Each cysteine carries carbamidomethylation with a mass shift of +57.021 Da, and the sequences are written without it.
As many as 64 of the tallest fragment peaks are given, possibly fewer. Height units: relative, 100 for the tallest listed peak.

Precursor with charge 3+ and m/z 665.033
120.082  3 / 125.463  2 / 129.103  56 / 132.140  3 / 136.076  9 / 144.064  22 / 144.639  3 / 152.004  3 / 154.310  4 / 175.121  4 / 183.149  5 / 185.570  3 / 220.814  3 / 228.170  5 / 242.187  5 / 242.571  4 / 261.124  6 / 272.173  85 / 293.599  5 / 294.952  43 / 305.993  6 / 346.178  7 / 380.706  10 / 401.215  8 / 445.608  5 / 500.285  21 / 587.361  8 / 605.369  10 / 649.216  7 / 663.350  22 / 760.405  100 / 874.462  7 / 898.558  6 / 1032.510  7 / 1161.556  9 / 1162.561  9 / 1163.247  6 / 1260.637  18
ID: KVYTLKVEASNPYVEPR
P(correct): 99%
Modifications: none
Chemical formula: C91H145N23O27
Calculated monoisotopic mass: 1992.0680 Da
Bonds covered: 11 of 16
Protein match: Cadherin-6 (CDH6, P55285)
Location: 341-357
Species: Homo sapiens
Measured neutral mass: 1992.077 Da
Residues whose order the peaks leave open: K1-V2, Y3-L5, A9-N11
Ions assigned:
175.121,y1
272.173,y2
401.215,y3
500.285,y4
663.350,y5
760.405,y6
380.706,y6 2+
1032.510,y9
1161.556,y10
1260.637,y11
228.170,b2
605.369,b5
874.462,y15-H2O 2+
587.361,b5-H2O
242.187,int LK
261.124,int PY
136.076,Imm-Y
1162.561,y10 isotope

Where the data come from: The material is from Homo sapiens. Digestion protease: trypsin. Precursors were fragmented using HCD.